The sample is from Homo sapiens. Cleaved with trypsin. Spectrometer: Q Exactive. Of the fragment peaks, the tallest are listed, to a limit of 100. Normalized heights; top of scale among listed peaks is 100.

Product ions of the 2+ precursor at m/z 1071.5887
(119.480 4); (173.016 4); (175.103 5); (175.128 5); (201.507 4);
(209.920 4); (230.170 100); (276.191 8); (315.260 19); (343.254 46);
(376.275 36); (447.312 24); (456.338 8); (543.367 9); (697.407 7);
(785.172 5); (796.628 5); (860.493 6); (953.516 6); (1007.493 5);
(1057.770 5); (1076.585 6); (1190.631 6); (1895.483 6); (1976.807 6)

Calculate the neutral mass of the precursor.
Using (m/z − 1.00728) × 2, the mass is 2141.163 Da.

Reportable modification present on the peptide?
Yes. Reportable: a TMT 6/10/11-plex tag on the N-terminus and a TMT 6/10/11-plex tag on K15.

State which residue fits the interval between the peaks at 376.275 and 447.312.
They sit 71.037 apart, and that matches alanine (A) (residue mass 71.037).

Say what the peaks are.
230.170,whole tag
343.254,b1
376.275,y1
447.312,y2
315.260,a1
543.367,b3
456.338,b2
697.407,y4
860.493,b6
953.516,y6

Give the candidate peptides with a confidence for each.
[TMT6plex]-LISSTESELQQSYAK[TMT6plex] [0.99]

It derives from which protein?
Zinc finger ZZ-type and EF-hand domain-containing protein 1 (ZZEF1, O43149), residues 2567 to 2581.